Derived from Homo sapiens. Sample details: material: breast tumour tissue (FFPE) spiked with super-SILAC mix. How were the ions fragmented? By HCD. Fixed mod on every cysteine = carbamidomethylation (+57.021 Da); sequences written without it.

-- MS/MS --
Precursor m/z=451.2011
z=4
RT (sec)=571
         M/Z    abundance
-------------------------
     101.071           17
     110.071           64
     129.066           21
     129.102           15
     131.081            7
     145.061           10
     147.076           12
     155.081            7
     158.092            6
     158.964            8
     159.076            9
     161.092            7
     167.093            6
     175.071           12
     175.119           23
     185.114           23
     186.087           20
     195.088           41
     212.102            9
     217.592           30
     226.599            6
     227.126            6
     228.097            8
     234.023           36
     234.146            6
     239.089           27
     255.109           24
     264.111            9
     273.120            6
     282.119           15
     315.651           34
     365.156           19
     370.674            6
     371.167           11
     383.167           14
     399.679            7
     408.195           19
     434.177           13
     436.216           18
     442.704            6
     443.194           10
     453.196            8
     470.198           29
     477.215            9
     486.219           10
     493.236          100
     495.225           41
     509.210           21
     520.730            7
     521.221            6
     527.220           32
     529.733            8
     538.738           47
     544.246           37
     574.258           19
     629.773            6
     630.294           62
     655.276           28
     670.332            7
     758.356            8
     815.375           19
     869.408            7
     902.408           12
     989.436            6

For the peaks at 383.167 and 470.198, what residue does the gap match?
That is a gap of 87.031, so it matches serine (S) (residue mass 87.032).

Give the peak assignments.
mz,ion
101.071,Imm-Q
110.071,Imm-H
131.081,AS-CO internal
145.061,GS internal
147.076,SS-CO internal
158.092,y1-NH3
159.076,AS internal
167.093,a2
175.071,SS internal
175.119,y1
186.087,GQ internal
195.088,b2
226.599,b5-H2O 2+
255.109,b6-H2O 2+
264.111,b6 2+
273.120,SGQ internal
282.119,b3
315.651,y6 2+
365.156,b4-H2O
370.674,y7-H2O 2+
371.167,y7-NH3 2+
383.167,b4
399.679,y8-NH3 2+
408.195,y8 2+
436.216,y4
442.704,y9-H2O 2+
443.194,y9-NH3 2+
470.198,b5
486.219,y10-H2O 2+
493.236,y5
495.225,y10 2+
509.210,b6-H2O
527.220,b6
529.733,y11-H2O 2+
538.738,y11 2+
574.258,y12 2+
629.773,y13-NH3 2+
630.294,y6
655.276,b7
758.356,y7
815.375,y8
902.408,y9
989.436,y10

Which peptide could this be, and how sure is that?
HGSTSGQASSSGQHGSSSR
Chance of being right: 99%
Other possibilities: none close

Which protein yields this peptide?
Hornerin (HRNR, Q86YZ3), residues 377 to 395.

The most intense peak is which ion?
The annotation at m/z 493.236 is y5, which stands for the last 5 residues (GSSSR), charge 1+.